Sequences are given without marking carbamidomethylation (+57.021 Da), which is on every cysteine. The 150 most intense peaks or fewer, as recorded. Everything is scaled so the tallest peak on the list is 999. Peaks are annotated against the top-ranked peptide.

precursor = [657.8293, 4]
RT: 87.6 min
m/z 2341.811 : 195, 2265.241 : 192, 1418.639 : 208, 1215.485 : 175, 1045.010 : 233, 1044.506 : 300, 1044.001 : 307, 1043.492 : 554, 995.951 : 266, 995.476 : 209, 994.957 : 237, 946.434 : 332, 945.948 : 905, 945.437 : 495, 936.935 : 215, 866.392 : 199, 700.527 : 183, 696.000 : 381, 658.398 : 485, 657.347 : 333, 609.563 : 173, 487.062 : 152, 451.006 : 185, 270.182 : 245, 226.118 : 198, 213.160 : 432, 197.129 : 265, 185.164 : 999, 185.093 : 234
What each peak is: 1418.639 = y11, 866.392 = y14(2+), 945.437 = y16(2+), 994.957 = y17(2+), 1043.492 = y18(2+), 696.000 = y18(3+), 213.160 = b2, 270.182 = b3, 936.935 = y16-17(2+), 185.164 = a2, 185.093 = int SP, 197.129 = int PV, 1044.001 = y18(2+)+i, 1044.506 = y18(2+)+2i, 1045.010 = y18(2+)+3i
Match: LVGVSSPVGTAELHEMKMENNVMR (0.90)
Modified residues: none
Formula: C110H186N32O36S3
Intensity explained: 57%
Protein's organism: Cupriavidus metallidurans
Observed mass: 2627.288 Da

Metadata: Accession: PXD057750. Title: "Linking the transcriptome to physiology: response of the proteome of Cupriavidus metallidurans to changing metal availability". Sample from Cupriavidus metallidurans CH34. The sample: medium: Tris-buffered mineral salt medium with sodium gluconate. Peptides were produced with trypsin as the protease. Data were collected with HCD fragmentation on Orbitrap Exploris 480.